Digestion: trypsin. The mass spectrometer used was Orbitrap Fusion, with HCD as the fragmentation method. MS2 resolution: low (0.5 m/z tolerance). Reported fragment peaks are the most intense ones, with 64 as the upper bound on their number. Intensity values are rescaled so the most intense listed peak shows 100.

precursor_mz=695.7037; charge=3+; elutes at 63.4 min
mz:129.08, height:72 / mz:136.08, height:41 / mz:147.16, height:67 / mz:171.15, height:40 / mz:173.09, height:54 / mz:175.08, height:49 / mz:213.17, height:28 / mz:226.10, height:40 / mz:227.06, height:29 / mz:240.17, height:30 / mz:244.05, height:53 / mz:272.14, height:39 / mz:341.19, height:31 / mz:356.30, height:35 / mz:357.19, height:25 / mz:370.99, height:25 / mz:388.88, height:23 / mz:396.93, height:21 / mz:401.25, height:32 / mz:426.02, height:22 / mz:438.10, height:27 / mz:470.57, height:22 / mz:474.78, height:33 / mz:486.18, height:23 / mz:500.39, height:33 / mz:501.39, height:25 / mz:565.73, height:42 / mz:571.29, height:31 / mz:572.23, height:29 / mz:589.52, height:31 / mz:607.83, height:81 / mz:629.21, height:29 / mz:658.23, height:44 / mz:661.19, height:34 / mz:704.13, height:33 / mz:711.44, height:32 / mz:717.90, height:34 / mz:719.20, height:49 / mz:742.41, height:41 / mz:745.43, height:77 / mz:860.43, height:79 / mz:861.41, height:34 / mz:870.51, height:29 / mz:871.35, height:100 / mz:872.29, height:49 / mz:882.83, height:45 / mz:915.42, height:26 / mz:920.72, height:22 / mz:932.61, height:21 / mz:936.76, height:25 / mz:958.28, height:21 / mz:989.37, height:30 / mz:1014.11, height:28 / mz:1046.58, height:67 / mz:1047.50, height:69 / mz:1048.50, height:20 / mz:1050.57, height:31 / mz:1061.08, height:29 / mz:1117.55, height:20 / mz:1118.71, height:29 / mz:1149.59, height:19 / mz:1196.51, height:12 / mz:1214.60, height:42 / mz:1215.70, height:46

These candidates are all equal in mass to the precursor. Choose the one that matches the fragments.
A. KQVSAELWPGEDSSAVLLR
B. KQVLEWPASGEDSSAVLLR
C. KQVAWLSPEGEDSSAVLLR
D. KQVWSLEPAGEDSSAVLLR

Answer: D
How many b and y ions does each candidate match? 13 for A, 12 for B, 12 for C and 19 for D.

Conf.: very high
Peak identities: b2^2 (129.08); y1 (175.08); b2-NH3 (240.17); b3 (356.30); y3 (401.25); y4 (500.39); y5 (571.29); y12^2 (607.83); b5 (629.21); b6 (742.41); y7 (745.43); y8 (860.43); y8 iso1 (861.41); b7 (871.35); b7 iso1 (872.29); y17^2 (915.42); y9 (989.37); y10 (1046.58); y11 (1117.55); y12 (1214.60)